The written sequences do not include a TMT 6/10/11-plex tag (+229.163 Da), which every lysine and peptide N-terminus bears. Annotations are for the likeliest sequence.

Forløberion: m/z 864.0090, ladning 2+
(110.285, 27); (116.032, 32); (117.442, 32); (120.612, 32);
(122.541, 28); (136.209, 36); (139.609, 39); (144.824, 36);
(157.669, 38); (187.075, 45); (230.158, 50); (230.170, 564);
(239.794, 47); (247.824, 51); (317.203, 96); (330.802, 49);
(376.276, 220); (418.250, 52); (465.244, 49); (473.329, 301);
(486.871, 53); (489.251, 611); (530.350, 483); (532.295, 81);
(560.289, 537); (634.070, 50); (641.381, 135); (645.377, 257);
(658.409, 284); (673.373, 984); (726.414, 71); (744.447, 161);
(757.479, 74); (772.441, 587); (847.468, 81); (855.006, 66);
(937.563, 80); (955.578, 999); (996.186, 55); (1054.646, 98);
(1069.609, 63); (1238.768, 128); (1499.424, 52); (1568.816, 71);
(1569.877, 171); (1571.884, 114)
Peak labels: 955.578: y7, 673.373: b5, 489.251: b3, 772.441: b6, 230.170: whole tag, 560.289: b4, 530.350: y3, 473.329: y2, 658.409: y4, 645.377: a5, 376.276: y1, 744.447: a6, 641.381: y4-NH3, 1238.768: y10, 1054.646: y8, 317.203: b1, 532.295: a4, 937.563: y7-H2O, 757.479: y5, 855.006: prec-H2O^2, 1069.609: b9
Assignment: SGDALVPTVQGPK
Estimated confidence: near certain, 99%
Runners-up: n/a
Elemental formula: C71[13C]8H133N17[15N]2O23
Monoisotopic mass: 1726.0031 Da
Precursor mass error: +0.2 ppm
Intensity explained: 83%
Protein match: Protein disulfide-isomerase TMX3 (TMX3, A0A8I3MET0)
Protein positions: 495-507
Taxon: Canis lupus
Measured neutral mass: 1726.003 Da
Stretches of unproven order: G2-D3, P7-T8

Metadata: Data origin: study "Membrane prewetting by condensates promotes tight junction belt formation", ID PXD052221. The material is from Canis lupus familiaris. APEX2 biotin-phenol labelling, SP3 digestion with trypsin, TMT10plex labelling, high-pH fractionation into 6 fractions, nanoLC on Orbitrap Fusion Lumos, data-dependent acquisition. Peptides were produced with trypsin as the protease. Data acquired on Orbitrap Fusion Lumos.